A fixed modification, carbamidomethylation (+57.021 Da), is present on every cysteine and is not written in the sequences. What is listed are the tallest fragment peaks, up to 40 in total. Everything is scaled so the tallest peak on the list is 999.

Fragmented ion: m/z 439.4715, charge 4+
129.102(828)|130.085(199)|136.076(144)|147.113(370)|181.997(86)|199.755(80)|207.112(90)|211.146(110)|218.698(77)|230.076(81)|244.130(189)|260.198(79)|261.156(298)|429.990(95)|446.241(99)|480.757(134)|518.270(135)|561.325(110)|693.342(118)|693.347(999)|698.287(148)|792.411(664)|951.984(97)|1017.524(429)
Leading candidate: HTIFGHVVSGMDNVNK, 0.90
Calculated monoisotopic mass: 1753.8570 Da | Intensity explained: 80% | Backbone bonds with an ion: 6 of 15 | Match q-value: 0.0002 | Measured neutral mass: 1753.857 Da | Order taken from the database: H1-H6, S9-G10, M11-V14
Matched peaks:
129.102(828) y1-H2O|130.085(199) y1-NH3|136.076(144) none|147.113(370) y1|181.997(86) none|199.755(80) none|207.112(90) none|211.146(110) none|218.698(77) none|230.076(81) int. DN|244.130(189) y2-NH3|260.198(79) none|261.156(298) y2|429.990(95) none|446.241(99) b8 2+|480.757(134) b9-H2O 2+|518.270(135) b10 2+|561.325(110) none|693.342(118) y13-H2O 2+|693.347(999) b6|698.287(148) none|792.411(664) b7|951.984(97) none|1017.524(429) b10-H2O

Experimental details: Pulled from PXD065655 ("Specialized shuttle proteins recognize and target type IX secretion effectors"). Biological source: Flavobacterium johnsoniae. Sample conditions: strain: CJ1827 (streptomycin-resistant derivative of ATCC 17061); material: cell lysate; medium: Casitone Yeast Extract (CYE); extract: anti-GFP co-immunoprecipitation after DSSO cross-linking. The protein sample was treated with trypsin for digestion. Instrument = Q Exactive Plus. The software merged each recognised isotope cluster into one peak at charge 1.